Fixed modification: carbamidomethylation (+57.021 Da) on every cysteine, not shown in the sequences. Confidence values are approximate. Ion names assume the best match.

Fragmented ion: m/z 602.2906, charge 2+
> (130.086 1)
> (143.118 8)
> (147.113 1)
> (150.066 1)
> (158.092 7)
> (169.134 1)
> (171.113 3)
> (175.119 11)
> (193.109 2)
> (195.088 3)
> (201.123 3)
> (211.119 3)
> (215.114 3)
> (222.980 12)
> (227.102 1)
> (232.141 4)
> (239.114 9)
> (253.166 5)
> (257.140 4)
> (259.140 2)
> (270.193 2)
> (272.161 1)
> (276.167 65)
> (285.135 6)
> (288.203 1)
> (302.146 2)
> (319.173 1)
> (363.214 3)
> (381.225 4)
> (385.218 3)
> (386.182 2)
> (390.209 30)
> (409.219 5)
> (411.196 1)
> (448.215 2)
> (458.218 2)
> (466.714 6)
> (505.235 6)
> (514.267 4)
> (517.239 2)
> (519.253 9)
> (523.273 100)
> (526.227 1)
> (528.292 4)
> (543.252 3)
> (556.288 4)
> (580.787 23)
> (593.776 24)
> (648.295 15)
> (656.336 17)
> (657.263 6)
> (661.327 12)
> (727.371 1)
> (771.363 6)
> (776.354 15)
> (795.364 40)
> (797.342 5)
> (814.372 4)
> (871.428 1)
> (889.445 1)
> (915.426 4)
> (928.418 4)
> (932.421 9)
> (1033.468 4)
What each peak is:
* 175.119 = y1 +R
* 276.167 = y2 +T
* 448.215 = y4 +GD
* 519.253 = y5 +A
* 648.295 = y6 +E
* 795.364 = y7 +F
* 932.421 = y8 +H
* 466.714 = y8^2
* 1033.468 = y9 +T
* 517.239 = y9^2
* 171.113 = b2 +GL
* 272.161 = b3 +T
* 409.219 = b4 +H
* 556.288 = b5 +F
* 928.418 = b9
* 158.092 = y1-NH3
* 259.140 = y2-NH3
* 143.118 = a2
* 381.225 = a4
* 528.292 = a5
* 593.776 = prec-NH3^2
* 211.119 = int. TH-CO
* 239.114 = int. TH
* 257.140 = int. HF-CO
* 285.135 = int. HF
* 386.182 = int. THF
Call: GLTHFEAGDTR
Est. probability: 0.99
Also possible: none
Modifications: none
Theoretical neutral mass: 1202.5680 Da
Intensity explained: 46%
Backbone bonds with an ion: 8 of 10
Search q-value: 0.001
Precursor neutral mass: 1202.567 Da
Peptide ends: one end was not made by the enzyme
Residues whose order the peaks leave open: G1-L2, G8-D9

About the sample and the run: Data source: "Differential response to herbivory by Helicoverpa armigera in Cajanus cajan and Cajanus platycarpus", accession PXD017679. The sample was sourced from Cajanus cajan. Digested with trypsin. The instrument used was Q Exactive HF.